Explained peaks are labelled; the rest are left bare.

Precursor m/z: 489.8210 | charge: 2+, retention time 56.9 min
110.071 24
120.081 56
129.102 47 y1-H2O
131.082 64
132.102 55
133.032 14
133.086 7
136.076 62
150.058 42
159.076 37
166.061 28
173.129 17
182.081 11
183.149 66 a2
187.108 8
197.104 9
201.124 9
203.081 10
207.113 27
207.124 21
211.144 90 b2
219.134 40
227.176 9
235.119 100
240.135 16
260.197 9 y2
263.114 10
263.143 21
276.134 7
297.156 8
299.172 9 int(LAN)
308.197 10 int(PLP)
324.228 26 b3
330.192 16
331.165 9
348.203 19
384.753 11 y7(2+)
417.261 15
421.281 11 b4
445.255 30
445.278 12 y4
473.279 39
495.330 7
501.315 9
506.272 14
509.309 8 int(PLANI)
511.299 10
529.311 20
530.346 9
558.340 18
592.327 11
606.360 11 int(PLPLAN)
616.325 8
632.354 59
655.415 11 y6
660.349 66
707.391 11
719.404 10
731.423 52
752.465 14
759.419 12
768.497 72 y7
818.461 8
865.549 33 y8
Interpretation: LPLPLANIK
Conf.: 55%
Competing matches: LPPLIGQKI, 30%
Neutral mass: 977.627 Da

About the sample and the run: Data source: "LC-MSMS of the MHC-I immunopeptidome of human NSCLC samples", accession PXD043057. This one is from Homo sapiens. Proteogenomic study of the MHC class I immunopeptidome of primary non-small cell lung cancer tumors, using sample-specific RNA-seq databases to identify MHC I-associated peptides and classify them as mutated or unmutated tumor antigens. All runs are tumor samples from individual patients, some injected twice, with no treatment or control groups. Experimental condition: material: lung tumor tissue; clinical group: non-small cell lung carcinoma; extract: MHC class I immunoprecipitation (W6/32), eluted peptides. Measurement was carried out with no protease digestion. Spectrometer: orbitrap.